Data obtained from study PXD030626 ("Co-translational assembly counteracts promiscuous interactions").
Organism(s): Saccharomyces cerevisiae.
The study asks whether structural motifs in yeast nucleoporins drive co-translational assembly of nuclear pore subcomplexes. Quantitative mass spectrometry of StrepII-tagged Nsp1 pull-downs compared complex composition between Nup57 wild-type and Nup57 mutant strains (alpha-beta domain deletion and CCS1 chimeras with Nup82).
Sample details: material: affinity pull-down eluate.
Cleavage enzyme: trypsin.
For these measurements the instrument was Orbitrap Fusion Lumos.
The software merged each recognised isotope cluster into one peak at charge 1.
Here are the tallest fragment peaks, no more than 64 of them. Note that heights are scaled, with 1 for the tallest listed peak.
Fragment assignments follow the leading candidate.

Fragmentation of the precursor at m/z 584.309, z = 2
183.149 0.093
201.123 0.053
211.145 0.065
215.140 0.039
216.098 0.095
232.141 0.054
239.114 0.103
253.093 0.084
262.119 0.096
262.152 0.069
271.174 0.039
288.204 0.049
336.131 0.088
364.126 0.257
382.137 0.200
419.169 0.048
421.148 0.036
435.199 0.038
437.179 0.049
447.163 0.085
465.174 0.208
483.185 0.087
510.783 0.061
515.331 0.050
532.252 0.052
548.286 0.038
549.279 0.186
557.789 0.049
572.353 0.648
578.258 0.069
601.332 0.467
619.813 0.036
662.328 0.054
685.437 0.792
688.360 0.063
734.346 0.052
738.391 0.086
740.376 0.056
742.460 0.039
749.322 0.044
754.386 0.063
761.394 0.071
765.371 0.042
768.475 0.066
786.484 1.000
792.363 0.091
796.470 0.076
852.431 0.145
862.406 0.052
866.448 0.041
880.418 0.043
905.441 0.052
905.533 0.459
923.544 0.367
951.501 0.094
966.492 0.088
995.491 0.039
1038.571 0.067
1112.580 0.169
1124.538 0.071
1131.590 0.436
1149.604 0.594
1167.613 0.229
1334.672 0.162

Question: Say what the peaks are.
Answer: y2 (288.204), y4 (515.331), y5 (572.353), y6 (685.437), y7 (786.484), y8 (923.544), y9 (1038.571), b3 (382.137), b4 (483.185), b8 (880.418), y2-17 (271.174), y7-18 (768.475), y8-18 (905.533), y9-18(2+) (510.783), b3-18 (364.126), b4-18 (465.174), b5-18 (578.258), b7-18 (749.322), b8-18 (862.406), parent (1167.613), int(TL) (215.140), int(HT) (239.114), int(DH) (253.093)

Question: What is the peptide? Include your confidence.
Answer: EDHTLGNLIR
Est. probability: 0.99